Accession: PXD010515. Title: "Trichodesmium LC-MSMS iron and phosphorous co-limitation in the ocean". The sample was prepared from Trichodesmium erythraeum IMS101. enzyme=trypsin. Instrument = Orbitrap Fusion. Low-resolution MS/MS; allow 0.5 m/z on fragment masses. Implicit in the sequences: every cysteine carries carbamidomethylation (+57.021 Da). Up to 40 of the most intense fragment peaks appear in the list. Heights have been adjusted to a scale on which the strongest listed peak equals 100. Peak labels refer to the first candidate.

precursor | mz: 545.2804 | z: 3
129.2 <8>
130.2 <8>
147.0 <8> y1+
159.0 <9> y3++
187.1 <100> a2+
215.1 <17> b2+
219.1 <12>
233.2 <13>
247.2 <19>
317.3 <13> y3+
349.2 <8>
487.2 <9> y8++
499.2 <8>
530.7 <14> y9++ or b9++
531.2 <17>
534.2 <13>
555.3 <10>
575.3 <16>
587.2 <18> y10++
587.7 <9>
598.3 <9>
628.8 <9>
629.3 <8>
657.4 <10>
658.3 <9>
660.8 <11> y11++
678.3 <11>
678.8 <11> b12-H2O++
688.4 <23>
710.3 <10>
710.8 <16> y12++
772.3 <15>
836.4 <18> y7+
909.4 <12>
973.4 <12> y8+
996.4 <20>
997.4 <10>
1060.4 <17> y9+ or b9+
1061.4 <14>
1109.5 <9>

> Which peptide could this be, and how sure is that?
TIVFISHDM[Oxidation]QEGLK
Confidence: very high, 99%

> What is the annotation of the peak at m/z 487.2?
The ion y8++ gives the peak at m/z 487.2; it corresponds to the last 8 residues (HDMQEGLK), charge 2+.